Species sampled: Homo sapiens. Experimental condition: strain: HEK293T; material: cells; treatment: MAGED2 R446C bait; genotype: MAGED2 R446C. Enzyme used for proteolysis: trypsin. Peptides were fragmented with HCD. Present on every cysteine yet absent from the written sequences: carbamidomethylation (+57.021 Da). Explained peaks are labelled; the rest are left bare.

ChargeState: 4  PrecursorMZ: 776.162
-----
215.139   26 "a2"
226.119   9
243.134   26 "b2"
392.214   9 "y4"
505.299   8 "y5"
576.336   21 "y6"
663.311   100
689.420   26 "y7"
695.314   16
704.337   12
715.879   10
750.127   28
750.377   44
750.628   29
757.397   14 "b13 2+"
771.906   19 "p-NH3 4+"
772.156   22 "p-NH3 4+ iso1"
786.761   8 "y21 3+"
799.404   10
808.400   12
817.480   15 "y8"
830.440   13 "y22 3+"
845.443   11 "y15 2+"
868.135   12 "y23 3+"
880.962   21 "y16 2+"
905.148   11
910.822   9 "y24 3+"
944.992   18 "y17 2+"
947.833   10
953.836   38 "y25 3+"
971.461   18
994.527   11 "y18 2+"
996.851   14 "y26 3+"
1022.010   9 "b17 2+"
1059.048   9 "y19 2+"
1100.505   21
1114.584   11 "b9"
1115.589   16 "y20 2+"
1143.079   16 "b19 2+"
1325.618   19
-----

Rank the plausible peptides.
LEEQLMKLEVQATDREENKQIALGTSK
Probability: 99%

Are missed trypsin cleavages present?
Yes: after K7, R15 and K19 (3 in all).

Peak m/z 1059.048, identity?
The peak at m/z 1059.048 comes from y19 2+, that is, the last 19 residues (EVQATDREENKQIALGTSK), charge 2+.